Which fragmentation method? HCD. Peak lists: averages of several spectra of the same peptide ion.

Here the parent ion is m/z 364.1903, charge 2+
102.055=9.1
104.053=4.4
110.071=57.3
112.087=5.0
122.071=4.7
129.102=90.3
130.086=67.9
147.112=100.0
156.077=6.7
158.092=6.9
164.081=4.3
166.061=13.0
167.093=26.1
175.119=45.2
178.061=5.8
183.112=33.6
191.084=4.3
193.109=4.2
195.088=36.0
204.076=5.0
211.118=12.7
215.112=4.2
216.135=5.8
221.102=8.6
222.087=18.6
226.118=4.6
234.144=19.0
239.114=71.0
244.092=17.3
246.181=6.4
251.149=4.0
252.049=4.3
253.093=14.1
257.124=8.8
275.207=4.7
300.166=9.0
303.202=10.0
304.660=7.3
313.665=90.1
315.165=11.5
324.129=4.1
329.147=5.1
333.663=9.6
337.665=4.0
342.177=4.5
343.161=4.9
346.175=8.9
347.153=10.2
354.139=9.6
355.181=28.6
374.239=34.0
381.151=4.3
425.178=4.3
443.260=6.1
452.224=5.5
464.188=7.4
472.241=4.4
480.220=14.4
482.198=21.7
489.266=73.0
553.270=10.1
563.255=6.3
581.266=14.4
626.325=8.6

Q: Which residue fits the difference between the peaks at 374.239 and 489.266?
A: The separation is 115.027, consistent with asparagine (N) with deamidation at residue mass 115.027.

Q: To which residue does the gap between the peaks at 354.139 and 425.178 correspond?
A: Subtraction gives 71.039, which matches the residue mass of alanine (A) (71.037).

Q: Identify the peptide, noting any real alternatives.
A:
1. THN(deam)AGVK: 0.99

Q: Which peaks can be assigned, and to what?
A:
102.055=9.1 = unknown
104.053=4.4 = unknown
110.071=57.3 = immonium H
112.087=5.0 = unknown
122.071=4.7 = unknown
129.102=90.3 = y1-H2O
130.086=67.9 = y1-NH3
147.112=100.0 = y1
156.077=6.7 = unknown
158.092=6.9 = unknown
164.081=4.3 = unknown
166.061=13.0 = unknown
167.093=26.1 = unknown
175.119=45.2 = unknown
178.061=5.8 = unknown
183.112=33.6 = unknown
191.084=4.3 = unknown
193.109=4.2 = unknown
195.088=36.0 = unknown
204.076=5.0 = unknown
211.118=12.7 = a2
215.112=4.2 = unknown
216.135=5.8 = unknown
221.102=8.6 = b2-H2O
222.087=18.6 = unknown
226.118=4.6 = unknown
234.144=19.0 = unknown
239.114=71.0 = b2
244.092=17.3 = int N(deam)AG
246.181=6.4 = y2
251.149=4.0 = unknown
252.049=4.3 = unknown
253.093=14.1 = int HN(deam)
257.124=8.8 = unknown
275.207=4.7 = unknown
300.166=9.0 = unknown
303.202=10.0 = y3
304.660=7.3 = unknown
313.665=90.1 = y6^2
315.165=11.5 = unknown
324.129=4.1 = int HN(deam)A
329.147=5.1 = unknown
333.663=9.6 = unknown
337.665=4.0 = unknown
342.177=4.5 = unknown
343.161=4.9 = int N(deam)AGV
346.175=8.9 = unknown
347.153=10.2 = unknown
354.139=9.6 = b3
355.181=28.6 = precursor-H2O^2
374.239=34.0 = y4
381.151=4.3 = int HN(deam)AG
425.178=4.3 = b4
443.260=6.1 = unknown
452.224=5.5 = unknown
464.188=7.4 = b5-H2O
472.241=4.4 = y5-NH3
480.220=14.4 = unknown
482.198=21.7 = b5
489.266=73.0 = y5
553.270=10.1 = a6
563.255=6.3 = b6-H2O
581.266=14.4 = b6
626.325=8.6 = y6

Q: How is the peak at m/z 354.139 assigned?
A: The ion b3 accounts for m/z 354.139: the first 3 residues (THN), charge 1+.

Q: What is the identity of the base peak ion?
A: The annotation at m/z 147.112 is y1, which stands for the last residue (K), charge 1+.

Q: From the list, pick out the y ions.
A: y1, y2, y3, y4, y5 and y6.

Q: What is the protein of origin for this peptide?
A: 2-dehydro-3-deoxygluconokinase (kdgK, P37647), residues 217 to 223.